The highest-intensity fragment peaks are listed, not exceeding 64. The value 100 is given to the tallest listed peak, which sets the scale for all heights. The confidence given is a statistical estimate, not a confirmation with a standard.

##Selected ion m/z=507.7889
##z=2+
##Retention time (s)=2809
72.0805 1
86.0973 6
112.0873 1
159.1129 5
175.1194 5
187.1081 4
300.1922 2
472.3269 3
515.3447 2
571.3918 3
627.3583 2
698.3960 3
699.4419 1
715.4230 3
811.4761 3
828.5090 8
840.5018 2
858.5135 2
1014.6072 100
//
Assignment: SNNQVAILR (good, 90%)
Calculated mass: 1013.5618 Da; Cleavages seen: 4 of 8; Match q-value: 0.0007; From protein: Adenylate cyclase type 2 (ADCY2, Q08462); Measured neutral mass: 1013.563 Da; Residues the ladder does not order: S1-N3, A6-L8
Labelled peaks:
72.0805: Imm-V
86.0973: Imm-L/I
112.0873: Imm-R-NH3
175.1194: y1
472.3269: y4
571.3918: y5
699.4419: y6
Likely also present: SVIAEIARR [z=2] - b2 187.1081, b3 300.1922, y4 515.3447, y6 715.4230, y7 828.5090

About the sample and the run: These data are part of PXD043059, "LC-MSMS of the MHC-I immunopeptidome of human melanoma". organism=Homo sapiens. The peptides were measured without protease digestion. The experiment used orbitrap as its mass spectrometer.